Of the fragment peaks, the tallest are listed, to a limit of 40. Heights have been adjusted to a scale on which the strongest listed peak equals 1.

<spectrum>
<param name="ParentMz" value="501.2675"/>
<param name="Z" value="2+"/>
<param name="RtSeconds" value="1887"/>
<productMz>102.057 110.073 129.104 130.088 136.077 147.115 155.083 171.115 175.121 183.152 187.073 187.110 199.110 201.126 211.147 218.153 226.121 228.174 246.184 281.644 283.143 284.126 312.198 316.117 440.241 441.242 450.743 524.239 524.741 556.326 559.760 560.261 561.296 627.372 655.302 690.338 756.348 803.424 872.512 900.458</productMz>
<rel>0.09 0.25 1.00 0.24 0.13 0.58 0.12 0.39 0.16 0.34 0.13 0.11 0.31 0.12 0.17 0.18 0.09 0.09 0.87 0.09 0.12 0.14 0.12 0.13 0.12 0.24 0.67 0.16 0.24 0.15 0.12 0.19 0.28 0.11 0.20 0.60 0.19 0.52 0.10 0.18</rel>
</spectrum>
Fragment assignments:
102.057 → E immonium
129.104 → y1-H2O
130.088 → y1-NH3
147.115 → y1
171.115 → a2
183.152 → internal PI-CO
199.110 → b2
211.147 → internal PI
228.174 → y2-H2O
246.184 → y2
312.198 → b3
316.117 → internal AED
441.242 → b4
450.743 → y8(2+)
561.296 → y5
655.302 → internal PIEAED
690.338 → y6
756.348 → b7
803.424 → y7
Likeliest peptide: TPIEAEDVK - 99%
Modified residues: none; Calculated mass: 1000.5077 Da; Precursor mass error: +12.7 ppm; Share of listed intensity explained: 70%; Cleavages seen: 6 of 8; Precursor neutral mass: 1000.520 Da; Peptide ends: one end was not made by the enzyme

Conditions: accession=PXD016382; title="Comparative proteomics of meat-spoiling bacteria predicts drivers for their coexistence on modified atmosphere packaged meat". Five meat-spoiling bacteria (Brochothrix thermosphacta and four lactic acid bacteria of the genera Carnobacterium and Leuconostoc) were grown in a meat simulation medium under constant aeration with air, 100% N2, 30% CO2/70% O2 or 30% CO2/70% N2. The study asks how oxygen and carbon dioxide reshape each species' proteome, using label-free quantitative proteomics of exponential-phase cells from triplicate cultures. The sample: material: bacterial cells; medium: meat simulation medium; time: exponential growth phase. Digestion of the proteins employed trypsin. Tandem mass spectra were obtained on Q Exactive HF-X by means of HCD fragmentation.